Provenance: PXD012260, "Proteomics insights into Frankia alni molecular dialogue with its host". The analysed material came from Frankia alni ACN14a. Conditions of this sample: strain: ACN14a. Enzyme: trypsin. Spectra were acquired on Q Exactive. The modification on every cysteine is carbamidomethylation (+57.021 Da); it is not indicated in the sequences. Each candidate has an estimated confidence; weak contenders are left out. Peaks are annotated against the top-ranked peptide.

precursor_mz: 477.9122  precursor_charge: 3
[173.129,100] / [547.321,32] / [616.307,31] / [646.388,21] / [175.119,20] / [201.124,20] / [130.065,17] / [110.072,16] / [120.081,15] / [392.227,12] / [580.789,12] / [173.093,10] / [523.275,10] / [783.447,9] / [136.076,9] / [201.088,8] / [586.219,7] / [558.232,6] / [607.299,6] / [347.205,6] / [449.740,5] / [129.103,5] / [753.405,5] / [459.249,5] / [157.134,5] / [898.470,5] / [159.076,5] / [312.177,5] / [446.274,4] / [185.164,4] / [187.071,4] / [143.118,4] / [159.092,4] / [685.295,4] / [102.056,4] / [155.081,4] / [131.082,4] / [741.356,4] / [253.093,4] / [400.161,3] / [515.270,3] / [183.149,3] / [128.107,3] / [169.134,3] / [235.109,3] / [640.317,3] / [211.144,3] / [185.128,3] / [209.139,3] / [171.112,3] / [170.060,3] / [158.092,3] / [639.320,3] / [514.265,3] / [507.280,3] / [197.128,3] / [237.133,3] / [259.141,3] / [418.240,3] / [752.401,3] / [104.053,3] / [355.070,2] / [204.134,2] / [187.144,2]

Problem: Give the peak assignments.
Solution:
* 175.119 = y1 +R
* 347.205 = y3 +AT
* 446.274 = y4 +V
* 547.321 = y5 +T
* 646.388 = y6 +V
* 783.447 = y7 +H
* 392.227 = y7^2+
* 898.470 = y8 +D
* 449.740 = y8^2+
* 523.275 = y9^2+ +F
* 580.789 = y10^2+ +D
* 616.307 = y11^2+ +A
* 201.124 = b2 +SL
* 158.092 = y1-NH3
* 259.141 = y2-NH3
* 514.265 = y9-H2O^2+
* 607.299 = y11-H2O^2+
* 173.129 = a2
* 143.118 = int. VA-CO
* 155.081 = int. AT-H2O
* 157.134 = int. LA-CO
* 159.076 = int. AD-CO
* 171.112 = int. VA
* 173.093 = int. AT
* 185.128 = int. LA
* 187.071 = int. AD
* 209.139 = int. HV-CO
* 237.133 = int. HV
* 253.093 = int. DH
* 400.161 = int. FDH
* 110.072 = imm H
* 120.081 = imm F

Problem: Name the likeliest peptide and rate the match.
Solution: SLADFDHVTVATR (0.99)

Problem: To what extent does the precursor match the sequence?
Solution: The m/z should be 477.9124 in theory, so the error is -0.4 ppm.

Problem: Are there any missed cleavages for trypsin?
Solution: None.